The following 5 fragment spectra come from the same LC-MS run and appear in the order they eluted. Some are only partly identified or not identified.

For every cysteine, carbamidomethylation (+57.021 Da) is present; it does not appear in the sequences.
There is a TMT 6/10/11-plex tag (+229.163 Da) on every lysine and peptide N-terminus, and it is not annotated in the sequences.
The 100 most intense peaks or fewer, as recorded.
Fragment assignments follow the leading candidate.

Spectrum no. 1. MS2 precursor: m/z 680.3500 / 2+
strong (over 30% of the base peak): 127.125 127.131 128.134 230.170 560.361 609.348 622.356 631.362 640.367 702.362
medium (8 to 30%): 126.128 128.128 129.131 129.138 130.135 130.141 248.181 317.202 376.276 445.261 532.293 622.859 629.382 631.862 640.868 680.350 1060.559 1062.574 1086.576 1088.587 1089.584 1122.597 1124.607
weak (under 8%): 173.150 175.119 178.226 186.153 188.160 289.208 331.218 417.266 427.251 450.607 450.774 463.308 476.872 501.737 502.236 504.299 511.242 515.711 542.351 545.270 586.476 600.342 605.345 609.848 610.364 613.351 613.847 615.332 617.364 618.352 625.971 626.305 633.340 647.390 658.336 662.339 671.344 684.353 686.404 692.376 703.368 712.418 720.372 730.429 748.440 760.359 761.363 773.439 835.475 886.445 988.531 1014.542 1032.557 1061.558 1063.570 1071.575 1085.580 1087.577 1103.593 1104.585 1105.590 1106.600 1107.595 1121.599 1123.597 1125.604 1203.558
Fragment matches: y(1) = 376.28; y(2) = 463.31; y(3) = 560.36; b(1) = 317.20; b(2) = 445.26; b(3) = 532.29; b(4) = 633.34; y(3)-H2O = 542.35; y(4)-H3PO4 = 629.38; y(5)-H3PO4 = 730.43; b(2)-H2O = 427.25; b(4)-H2O = 615.33; b(5)-H3PO4 = 702.36; b(7)-H3PO4 = 886.45; a(1) = 289.21; a(2) = 417.27; a(3) = 504.30; a(4) = 605.35; p-H3PO4(2+) = 631.36; p-H2O(2+) = 671.34; p(2+) = 680.35; intact tag = 230.17; tag reporter = 126.13; tag reporter = 127.13; tag reporter = 127.13; tag reporter = 128.13; tag reporter = 128.13; tag reporter = 129.13; tag reporter = 129.14; tag reporter = 130.14; tag reporter = 130.14; p-H3PO4(2+) iso1 = 631.86; b(5)-H3PO4 iso1 = 703.37
Possible identities:
- SQSTS[+79.9663]PSK (prob. 0.95)
Chemical formula: C48[13C]8H97N12[15N]2O22P
Calculated monoisotopic mass: 1358.6849 Da
Precursor mass error: +0.4 ppm
Protein's organism: Mus musculus

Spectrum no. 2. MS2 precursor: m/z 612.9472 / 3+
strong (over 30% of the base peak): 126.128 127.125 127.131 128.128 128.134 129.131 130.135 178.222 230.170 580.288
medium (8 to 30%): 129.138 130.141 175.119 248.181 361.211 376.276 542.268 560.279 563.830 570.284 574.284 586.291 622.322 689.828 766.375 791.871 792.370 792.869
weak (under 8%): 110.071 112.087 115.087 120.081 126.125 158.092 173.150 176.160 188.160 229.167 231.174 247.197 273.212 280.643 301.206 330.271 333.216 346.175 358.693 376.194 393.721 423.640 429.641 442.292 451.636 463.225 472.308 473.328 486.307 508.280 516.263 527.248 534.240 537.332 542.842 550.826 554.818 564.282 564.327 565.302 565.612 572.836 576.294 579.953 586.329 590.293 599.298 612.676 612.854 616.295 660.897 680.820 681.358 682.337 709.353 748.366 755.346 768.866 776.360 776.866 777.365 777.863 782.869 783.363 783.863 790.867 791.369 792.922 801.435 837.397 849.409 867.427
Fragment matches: y(1) = 175.12; y(3) = 376.19; y(4) = 463.23; y(5) = 560.28; y(5)(2+) = 280.64; y(6)(2+) = 358.69; b(1) = 361.21; b(2) = 508.28; b(3) = 565.30; b(4) = 622.32; b(5) = 709.35; b(6) = 766.38; b(7) = 867.43; y(1)-NH3 = 158.09; y(5)-H2O = 542.27; y(13)-H3PO4(2+) = 616.30; y(14)-H3PO4(2+) = 689.83; b(6)-H2O = 748.37; b(7)-H2O = 849.41; b(10)-H3PO4(2+) = 590.29; b(12)-H3PO4(2+) = 682.34; b(14)-H3PO4(2+) = 782.87; a(1) = 333.22; a(5) = 681.36; p-H3PO4(3+) = 580.29; imm R-NH3 = 112.09; imm F = 120.08; intact tag = 230.17; tag reporter = 126.13; tag reporter = 126.13; tag reporter = 127.13; tag reporter = 127.13; tag reporter = 128.13; tag reporter = 128.13; tag reporter = 129.13; tag reporter = 129.14; tag reporter = 130.14; tag reporter = 130.14; intact tag iso1 = 231.17
Possible identities:
- MFGGSGTSS[+79.9663]RPSSNR (prob. 0.55)
- MFGGSGTS[+79.9663]SRPSSNR (prob. 0.40)
The fragments leave the site open.
Protein's organism: Mus musculus

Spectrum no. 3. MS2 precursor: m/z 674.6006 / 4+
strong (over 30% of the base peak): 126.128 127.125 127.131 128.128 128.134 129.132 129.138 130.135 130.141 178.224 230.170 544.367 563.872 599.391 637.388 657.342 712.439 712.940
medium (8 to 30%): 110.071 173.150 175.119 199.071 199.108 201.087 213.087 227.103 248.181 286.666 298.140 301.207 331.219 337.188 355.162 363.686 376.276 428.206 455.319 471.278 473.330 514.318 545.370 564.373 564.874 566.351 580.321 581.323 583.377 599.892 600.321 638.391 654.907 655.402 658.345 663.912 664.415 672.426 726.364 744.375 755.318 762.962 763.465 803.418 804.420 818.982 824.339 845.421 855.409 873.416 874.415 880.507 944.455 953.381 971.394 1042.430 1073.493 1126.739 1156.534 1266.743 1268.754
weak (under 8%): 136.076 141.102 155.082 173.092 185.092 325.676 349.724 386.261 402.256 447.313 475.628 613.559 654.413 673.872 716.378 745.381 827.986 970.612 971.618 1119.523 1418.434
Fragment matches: y(1) = 376.28; y(2) = 447.31; y(3) = 544.37; y(4) = 672.43; y(6) = 1126.74; y(6)(2+) = 563.87; y(7)(2+) = 599.39; y(8)(2+) = 663.91; y(9)(2+) = 712.44; y(10)(2+) = 762.96; b(1) = 331.22; b(2) = 402.26; b(5) = 755.32; b(7) = 971.39; b(8) = 1042.43; y(4)-H2O = 654.41; y(4)-NH3 = 655.40; y(8)-H2O(2+) = 654.91; b(3)-H3PO4 = 471.28; b(4)-H3PO4 = 600.32; b(5)-H3PO4 = 657.34; b(6)-H3PO4 = 744.38; b(6)-H2O = 824.34; b(7)-H3PO4 = 873.42; b(7)-H2O = 953.38; b(8)-H3PO4 = 944.46; b(9)-H3PO4 = 1073.49; internal-EA-CO = 173.09; internal-TP = 199.11; internal-EA = 201.09; internal-PE = 227.10; internal-PEA = 298.14; internal-PK = 455.32; internal-PKQ = 583.38; internal-PEAPKQ = 880.51; intact tag = 230.17; tag reporter = 126.13; tag reporter = 127.13; tag reporter = 127.13; tag reporter = 128.13; tag reporter = 128.13; tag reporter = 129.13; tag reporter = 129.14; tag reporter = 130.14; tag reporter = 130.14; y(3) iso1 = 545.37; y(6)(2+) iso1 = 564.37; y(6)(2+) iso2 = 564.87; y(7)(2+) iso1 = 599.89; b(5)-H3PO4 iso1 = 658.35; y(8)(2+) iso1 = 664.42; y(9)(2+) iso1 = 712.94; b(6)-H3PO4 iso1 = 745.38; y(10)(2+) iso1 = 763.47; b(7)-H3PO4 iso1 = 874.42
Possible identities:
- TAS[+79.9663]EGSEAETPEAPKQPAK (prob. 0.99)
Chemical formula: C104[13C]12H191N25[15N]3O42P
Calculated monoisotopic mass: 2694.3722 Da
Precursor mass error: +0.4 ppm
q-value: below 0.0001
Protein's organism: Mus musculus

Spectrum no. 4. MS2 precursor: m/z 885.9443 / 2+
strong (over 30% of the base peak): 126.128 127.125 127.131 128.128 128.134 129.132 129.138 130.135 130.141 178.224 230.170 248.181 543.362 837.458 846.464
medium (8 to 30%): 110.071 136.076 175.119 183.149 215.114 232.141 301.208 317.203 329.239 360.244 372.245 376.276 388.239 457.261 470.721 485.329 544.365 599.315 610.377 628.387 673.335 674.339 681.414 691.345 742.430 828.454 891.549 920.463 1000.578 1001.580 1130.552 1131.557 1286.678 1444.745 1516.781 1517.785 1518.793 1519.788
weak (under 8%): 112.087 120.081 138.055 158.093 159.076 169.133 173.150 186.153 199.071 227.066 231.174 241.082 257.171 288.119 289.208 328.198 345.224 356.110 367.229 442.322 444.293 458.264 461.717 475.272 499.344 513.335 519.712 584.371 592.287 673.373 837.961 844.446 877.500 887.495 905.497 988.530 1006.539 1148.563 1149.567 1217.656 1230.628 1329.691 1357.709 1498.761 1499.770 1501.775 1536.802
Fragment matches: y(1) = 175.12; y(2) = 232.14; y(3) = 345.22; y(4) = 444.29; y(5) = 543.36; y(10) = 1000.58; b(1) = 317.20; b(2) = 388.24; b(3) = 475.27; y(1)-NH3 = 158.09; y(2)-NH3 = 215.11; y(3)-NH3 = 328.20; b(3)-H2O = 457.26; b(5)-H3PO4 = 673.34; b(10)-H3PO4 = 1130.55; a(1) = 289.21; a(2) = 360.24; imm R-NH3 = 112.09; intact tag = 230.17; tag reporter = 126.13; tag reporter = 127.13; tag reporter = 127.13; tag reporter = 128.13; tag reporter = 128.13; tag reporter = 129.13; tag reporter = 129.14; tag reporter = 130.14; tag reporter = 130.14; intact tag iso1 = 231.17; b(3)-H2O iso1 = 458.26; y(5) iso1 = 544.37; b(5)-H3PO4 iso1 = 674.34
Possible identities:
- SAST[+79.9663]DLGTADVVLGR (prob. 0.80)
- SAS[+79.9663]TDLGTADVVLGR (prob. 0.15)
The fragments leave the site open.
Protein's organism: Mus musculus

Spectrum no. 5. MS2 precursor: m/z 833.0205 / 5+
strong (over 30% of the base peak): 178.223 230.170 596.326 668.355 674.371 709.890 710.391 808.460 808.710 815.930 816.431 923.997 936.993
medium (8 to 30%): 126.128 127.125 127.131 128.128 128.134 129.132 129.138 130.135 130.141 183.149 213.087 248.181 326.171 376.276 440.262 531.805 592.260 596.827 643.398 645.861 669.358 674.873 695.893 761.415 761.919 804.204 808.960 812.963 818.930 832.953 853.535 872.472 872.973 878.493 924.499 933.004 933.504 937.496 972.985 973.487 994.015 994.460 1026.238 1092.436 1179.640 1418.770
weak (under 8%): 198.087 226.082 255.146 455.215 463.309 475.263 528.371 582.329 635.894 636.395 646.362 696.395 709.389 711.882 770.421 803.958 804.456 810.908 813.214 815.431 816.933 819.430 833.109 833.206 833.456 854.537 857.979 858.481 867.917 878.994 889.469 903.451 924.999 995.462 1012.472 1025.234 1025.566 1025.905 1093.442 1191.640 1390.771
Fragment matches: y(4) = 440.26; y(6) = 668.36; y(9) = 1092.44; y(13)(2+) = 867.92; y(15)(2+) = 972.99; b(3) = 592.26; b(4)(2+) = 475.26; b(5)(2+) = 531.81; b(6) = 1191.64; b(6)(2+) = 596.33; b(7)(2+) = 645.86; b(8)(2+) = 674.37; b(9) = 1418.77; b(9)(2+) = 709.89; b(11)(2+) = 815.93; b(12)(2+) = 872.47; b(13)(2+) = 936.99; b(14)(2+) = 994.02; y(2)-NH3 = 255.15; y(6)-NH3(2+) = 326.17; y(9)-H3PO4 = 994.46; y(11)-H3PO4(2+) = 711.88; y(12)-H3PO4(2+) = 761.42; y(13)-H3PO4(2+) = 818.93; y(15)-H3PO4(2+) = 924.00; a(9) = 1390.77; internal-PD = 213.09; internal-PDLE = 455.22; internal-VAK = 528.37; internal-DVAK = 643.40; internal-PIDVAK = 853.54; intact tag = 230.17; tag reporter = 126.13; tag reporter = 127.13; tag reporter = 127.13; tag reporter = 128.13; tag reporter = 128.13; tag reporter = 129.13; tag reporter = 129.14; tag reporter = 130.14; tag reporter = 130.14; b(6)(2+) iso1 = 596.83; b(7)(2+) iso1 = 646.36; y(6) iso1 = 669.36; b(8)(2+) iso1 = 674.87; b(9)(2+) iso1 = 710.39; y(12)-H3PO4(2+) iso1 = 761.92; b(11)(2+) iso1 = 816.43; b(11)(2+) iso2 = 816.93; y(13)-H3PO4(2+) iso1 = 819.43; internal-PIDVAK iso1 = 854.54; b(12)(2+) iso1 = 872.97; y(15)-H3PO4(2+) iso1 = 924.50; y(15)-H3PO4(2+) iso2 = 925.00; b(13)(2+) iso1 = 937.50; y(15)(2+) iso1 = 973.49; y(9)-H3PO4 iso1 = 995.46; y(9) iso1 = 1093.44
Possible identities:
- CSDKIEVGAPDLENTEPIDVAKPCS[+79.9663]PMPAPR (prob. 0.99)
Chemical formula: C167[13C]12H294N42[15N]3O59PS3
Calculated monoisotopic mass: 4160.0602 Da
Precursor mass error: +1.4 ppm
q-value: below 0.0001
Protein's organism: Mus musculus

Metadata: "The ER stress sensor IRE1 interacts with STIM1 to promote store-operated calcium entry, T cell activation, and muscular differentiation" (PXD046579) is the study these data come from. The specimen is from Mus musculus. Phosphoproteomic comparison of IRE1 knockout mouse embryonic fibroblasts with knockout cells re-expressing HA-tagged IRE1, grown in 25 mM glucose medium. Biological replicates of both genotypes were TMT-labelled, pooled and analysed in a single multiplexed run after phosphopeptide enrichment. Experimental condition: strain: mouse embryonic fibroblasts; material: cells; medium: 25 mM glucose medium; extract: Fe-NTA phosphopeptide enrichment; mixed genotypes: IRE1 knockout and IRE1 knockout with IRE1-HA re-expression. Protein cleavage by trypsin. The measurements used Orbitrap Fusion Lumos as the mass spectrometer and HCD for fragmentation.